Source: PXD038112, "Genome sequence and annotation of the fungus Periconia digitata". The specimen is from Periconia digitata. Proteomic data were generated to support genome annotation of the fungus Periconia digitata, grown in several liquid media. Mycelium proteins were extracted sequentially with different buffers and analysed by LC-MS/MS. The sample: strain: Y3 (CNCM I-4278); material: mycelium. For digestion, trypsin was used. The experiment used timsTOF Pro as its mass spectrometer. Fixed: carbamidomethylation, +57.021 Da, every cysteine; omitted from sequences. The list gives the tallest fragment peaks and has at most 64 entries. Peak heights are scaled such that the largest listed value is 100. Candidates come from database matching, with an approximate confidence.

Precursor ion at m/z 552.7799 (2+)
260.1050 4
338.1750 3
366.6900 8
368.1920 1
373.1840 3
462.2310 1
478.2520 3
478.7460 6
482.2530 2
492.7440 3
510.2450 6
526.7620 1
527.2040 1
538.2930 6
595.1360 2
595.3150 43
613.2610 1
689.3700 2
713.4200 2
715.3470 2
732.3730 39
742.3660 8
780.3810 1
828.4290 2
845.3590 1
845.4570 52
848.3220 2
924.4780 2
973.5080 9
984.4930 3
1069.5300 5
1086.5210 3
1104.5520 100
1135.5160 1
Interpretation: MQLHGSIYR (99%)
Modifications: none; Chemical formula: C48H77N15O13S; Theoretical neutral mass: 1103.5546 Da; Intensity explained: 87%; Bonds covered: 5 of 8; Protein: Uncharacterized protein (PDIGIT_LOCUS11986, A0A9W4UMS8); Protein's organism: Periconia digitata; Order not fixed by the main ion series: S6-R9
Fragment annotation:
260.1050 4 b(2)
338.1750 3 unassigned
366.6900 8 y(6)++
368.1920 1 unassigned
373.1840 3 b(3)
462.2310 1 unassigned
478.2520 3 y(8)-H2O++
478.7460 6 y(8)-NH3++
482.2530 2 a(4)
492.7440 3 unassigned
510.2450 6 b(4)
526.7620 1 unassigned
527.2040 1 unassigned
538.2930 6 y(4)
595.1360 2 unassigned
595.3150 43 y(5)
613.2610 1 unassigned
689.3700 2 unassigned
713.4200 2 unassigned
715.3470 2 y(6)-NH3
732.3730 39 y(6)
742.3660 8 unassigned
780.3810 1 unassigned
828.4290 2 y(7)-NH3
845.3590 1 unassigned
845.4570 52 y(7)
848.3220 2 unassigned
924.4780 2 unassigned
973.5080 9 y(8)
984.4930 3 unassigned
1069.5300 5 unassigned
1086.5210 3 unassigned
1104.5520 100 parent
1135.5160 1 unassigned